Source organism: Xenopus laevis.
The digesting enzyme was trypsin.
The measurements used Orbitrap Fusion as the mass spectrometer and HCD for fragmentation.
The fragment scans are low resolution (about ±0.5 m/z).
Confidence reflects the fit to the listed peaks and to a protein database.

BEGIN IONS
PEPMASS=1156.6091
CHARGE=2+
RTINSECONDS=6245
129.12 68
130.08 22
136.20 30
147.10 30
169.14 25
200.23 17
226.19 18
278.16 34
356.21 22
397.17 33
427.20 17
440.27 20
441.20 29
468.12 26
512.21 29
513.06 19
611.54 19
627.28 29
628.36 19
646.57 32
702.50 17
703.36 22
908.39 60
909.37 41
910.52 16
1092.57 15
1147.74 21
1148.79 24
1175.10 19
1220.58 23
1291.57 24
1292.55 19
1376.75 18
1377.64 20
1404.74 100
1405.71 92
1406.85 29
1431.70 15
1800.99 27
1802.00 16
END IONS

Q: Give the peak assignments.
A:
y1	147.10
y2	278.16
y3	441.20
y4	512.21
y5	627.28
y8	908.39
y10	1092.57
y11 2+	611.54
b3	356.21
b4	427.20
b10	1220.58
b11	1291.57
b11 2+	646.57
b12	1404.74
b12 2+	703.36
b16	1800.99
y1-H2O	129.12
a2	200.23
a12	1376.75
precursor-H2O 2+	1147.74
imm Y	136.20
y8 iso1	909.37
b11 iso1	1292.55
b12 iso1	1405.71
b16 iso1	1802.00

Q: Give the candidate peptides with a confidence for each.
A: NLQAFLTRFEALPAIDAYMK, 0.99

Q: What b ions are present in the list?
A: b3, b4, b10, b11, b12 and b16.

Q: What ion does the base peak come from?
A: Ion b12 is the peak at m/z 1404.74: the first 12 residues (NLQAFLTRFEAL), charge 1+.

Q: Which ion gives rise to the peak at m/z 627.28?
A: The m/z 627.28 peak is y5, meaning the last 5 residues (DAYMK), charge 1+.